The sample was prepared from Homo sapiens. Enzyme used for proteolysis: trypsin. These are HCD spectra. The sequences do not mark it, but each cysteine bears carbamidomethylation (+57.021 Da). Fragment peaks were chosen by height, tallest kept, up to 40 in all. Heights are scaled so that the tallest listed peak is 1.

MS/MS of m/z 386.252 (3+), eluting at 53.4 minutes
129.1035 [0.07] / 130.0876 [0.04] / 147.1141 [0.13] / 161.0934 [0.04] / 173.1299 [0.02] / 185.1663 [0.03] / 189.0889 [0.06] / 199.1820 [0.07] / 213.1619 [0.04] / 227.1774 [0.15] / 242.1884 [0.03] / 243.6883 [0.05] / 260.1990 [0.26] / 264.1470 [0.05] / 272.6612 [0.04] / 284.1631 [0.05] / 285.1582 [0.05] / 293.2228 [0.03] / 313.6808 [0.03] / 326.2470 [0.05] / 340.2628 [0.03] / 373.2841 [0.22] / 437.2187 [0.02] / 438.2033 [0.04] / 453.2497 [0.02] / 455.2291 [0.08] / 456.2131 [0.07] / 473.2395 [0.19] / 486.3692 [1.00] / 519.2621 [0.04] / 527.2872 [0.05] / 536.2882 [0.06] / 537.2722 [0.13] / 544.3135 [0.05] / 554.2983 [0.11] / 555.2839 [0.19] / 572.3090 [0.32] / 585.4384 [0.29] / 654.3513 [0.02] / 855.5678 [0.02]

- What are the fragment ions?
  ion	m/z
y1-H2O	129.10
y1-NH3	130.09
y1	147.11
a2	161.09
internal VL-CO	185.17
b2	189.09
internal LL-CO	199.18
internal VL	213.16
internal LL	227.18
y2-H2O	242.19
y4^2+	243.69
y2	260.20
b3-H2O	284.16
internal LGN	285.16
y5^2+	293.22
internal VLL	326.25
internal LLL	340.26
y3	373.28
b5-H2O	455.23
b5-NH3	456.21
b5	473.24
y4	486.37
a6	544.31
b6-H2O	554.30
b6-NH3	555.28
b6	572.31
y5	585.44
b7-NH3	654.35
y8	855.57

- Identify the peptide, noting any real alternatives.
  TSLGNVVLLLK (prob. 0.99)

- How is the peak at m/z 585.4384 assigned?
  m/z 585.4384 is due to y5, that is, the last 5 residues (VLLLK), charge 1+.

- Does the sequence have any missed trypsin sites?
  None were missed.